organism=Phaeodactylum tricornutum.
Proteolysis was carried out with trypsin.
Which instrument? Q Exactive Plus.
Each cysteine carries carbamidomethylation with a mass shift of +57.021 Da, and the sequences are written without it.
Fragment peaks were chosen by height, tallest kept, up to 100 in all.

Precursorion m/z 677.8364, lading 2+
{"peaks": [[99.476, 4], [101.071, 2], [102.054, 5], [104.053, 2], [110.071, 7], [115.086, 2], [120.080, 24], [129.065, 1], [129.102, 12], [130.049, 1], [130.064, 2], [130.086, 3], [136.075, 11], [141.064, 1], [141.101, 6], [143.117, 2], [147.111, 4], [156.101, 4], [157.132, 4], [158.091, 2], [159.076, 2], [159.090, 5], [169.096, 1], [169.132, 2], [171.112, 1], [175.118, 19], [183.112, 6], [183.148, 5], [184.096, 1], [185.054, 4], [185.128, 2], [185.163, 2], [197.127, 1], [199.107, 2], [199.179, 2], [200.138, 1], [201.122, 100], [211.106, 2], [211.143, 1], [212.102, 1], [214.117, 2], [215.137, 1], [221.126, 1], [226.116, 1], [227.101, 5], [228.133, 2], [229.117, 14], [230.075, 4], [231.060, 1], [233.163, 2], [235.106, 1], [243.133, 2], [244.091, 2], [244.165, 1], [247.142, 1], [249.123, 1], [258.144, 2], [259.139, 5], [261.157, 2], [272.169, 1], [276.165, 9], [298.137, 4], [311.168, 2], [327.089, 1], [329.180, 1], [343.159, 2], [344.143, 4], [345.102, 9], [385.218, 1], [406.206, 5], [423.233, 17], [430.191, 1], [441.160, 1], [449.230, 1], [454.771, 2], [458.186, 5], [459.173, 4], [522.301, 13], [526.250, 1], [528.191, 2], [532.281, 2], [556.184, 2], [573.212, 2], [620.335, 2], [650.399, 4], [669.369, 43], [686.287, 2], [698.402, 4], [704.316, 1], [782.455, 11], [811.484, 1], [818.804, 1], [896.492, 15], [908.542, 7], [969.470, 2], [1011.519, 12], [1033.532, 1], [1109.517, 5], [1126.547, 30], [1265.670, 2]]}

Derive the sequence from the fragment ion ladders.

For the precursor at m/z 677.8364 in charge state 2+, the neutral mass is 1353.658 Da.

The y series is read from the C-terminus and starts from water plus a proton (19.018):
y1 175.118: +156.100 = R
y2 276.165: +101.047 = T
y3 423.233: +147.068 = F
y4 522.301: +99.068 = V
y5 669.369: +147.068 = F
y6 782.455: +113.086 = L/I
y7 896.492: +114.037 = N
y8 1011.519: +115.027 = D
y9 1126.547: +115.028 = D
MH+ minus the last y ion: 228.12 = a gap that could be D + L/I, or E + V

The b series is read from the N-terminus and starts from a proton (1.007):
b2 229.117: +228.110 = a gap that could be D + L/I, or E + V, or M + P
b3 344.143: +115.026 = D
b4 459.173: +115.030 = D
b5 573.212: +114.039 = N

Combined: [228.110 Da]DDNLFVFTR. These steps give only the mass of each gap. Mass does not tell L from I, so L stands for either.

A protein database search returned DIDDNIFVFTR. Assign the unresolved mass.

228.110: DI, 228.111 by calculation
Whole peptide: calculated 1353.656 Da, measured 1353.658.

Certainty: 99%
Explained peaks: 201.12 = a2 | 669.37 = y5 | 1126.55 = y9 | 120.08 = immonium F | 175.12 = y1 | 423.23 = y3 | 896.49 = y7 | 229.12 = b2 | 522.30 = y4 | 1011.52 = y8 | 782.46 = y6 | 276.17 = y2 | 345.10 = int DDN | 458.19 = int IDDN | 406.21 = y3-17 | 1109.52 = y9-17 | 259.14 = y2-17 | 344.14 = b3 | 459.17 = b4 | 230.08 = int DN | 343.16 = int DNI | 573.21 = b5 | 158.09 = y1-17 | 261.16 = int IF | 228.13 = int NI | 233.16 = int IF-28 | 556.18 = b5-17 | 211.11 = b2-18 | 249.12 = int FT | 441.16 = b4-18 | 231.06 = int DD | 221.13 = int FT-28 | 247.14 = int FV | 200.14 = int NI-28